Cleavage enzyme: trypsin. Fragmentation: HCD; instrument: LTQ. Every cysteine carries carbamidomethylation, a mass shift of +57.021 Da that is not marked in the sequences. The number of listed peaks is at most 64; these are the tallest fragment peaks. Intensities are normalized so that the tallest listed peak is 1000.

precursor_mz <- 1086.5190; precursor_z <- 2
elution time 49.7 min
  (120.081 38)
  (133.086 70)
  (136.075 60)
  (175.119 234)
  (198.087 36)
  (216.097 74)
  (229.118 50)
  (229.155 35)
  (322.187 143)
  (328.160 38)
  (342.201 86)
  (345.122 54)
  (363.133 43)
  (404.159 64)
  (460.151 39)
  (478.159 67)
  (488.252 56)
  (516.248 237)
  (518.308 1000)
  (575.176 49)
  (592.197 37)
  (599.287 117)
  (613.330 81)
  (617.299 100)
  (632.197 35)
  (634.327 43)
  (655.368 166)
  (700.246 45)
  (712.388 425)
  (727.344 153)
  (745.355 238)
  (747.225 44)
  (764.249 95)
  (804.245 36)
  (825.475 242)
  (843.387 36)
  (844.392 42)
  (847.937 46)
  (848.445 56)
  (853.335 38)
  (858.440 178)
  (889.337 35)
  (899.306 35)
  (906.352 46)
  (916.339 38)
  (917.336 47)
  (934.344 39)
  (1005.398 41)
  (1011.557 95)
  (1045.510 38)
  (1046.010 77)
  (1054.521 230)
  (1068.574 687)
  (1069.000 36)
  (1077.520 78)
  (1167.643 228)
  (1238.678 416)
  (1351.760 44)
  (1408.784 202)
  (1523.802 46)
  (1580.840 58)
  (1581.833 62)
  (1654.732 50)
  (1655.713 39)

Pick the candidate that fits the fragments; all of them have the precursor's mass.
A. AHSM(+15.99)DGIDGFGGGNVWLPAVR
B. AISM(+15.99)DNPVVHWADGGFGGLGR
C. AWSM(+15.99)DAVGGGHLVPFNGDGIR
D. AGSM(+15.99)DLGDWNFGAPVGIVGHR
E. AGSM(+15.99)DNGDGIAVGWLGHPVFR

Answer: E
Matched b and y fragment ions: 3 for A, 2 for B, 1 for C, 5 for D and 22 for E.

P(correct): 99%
Annotated peaks: imm. F 120.081 | y1 175.119 | b3-18 198.087 | b3 216.097 | y2 322.187 | b4-18 345.122 | b4 363.133 | b5-18 460.151 | b5 478.159 | y4 518.308 | b6-17 575.176 | b6 592.197 | b7-17 632.197 | y5 655.368 | y6 712.388 | b8-17 747.225 | b8 764.249 | b9-17 804.245 | y7 825.475 | y16(2+) 847.937 | y16(2+) isotope 848.445 | b10-18 916.339 | b10-17 917.336 | b11 1005.398 | y8 1011.557 | p-64(2+) 1054.521 | y9 1068.574 | p-18(2+) 1077.520 | y10 1167.643 | y11 1238.678 | y12 1351.760 | y13 1408.784 | y14 1523.802 | y15 1580.840 | y15 isotope 1581.833 | b17 1654.732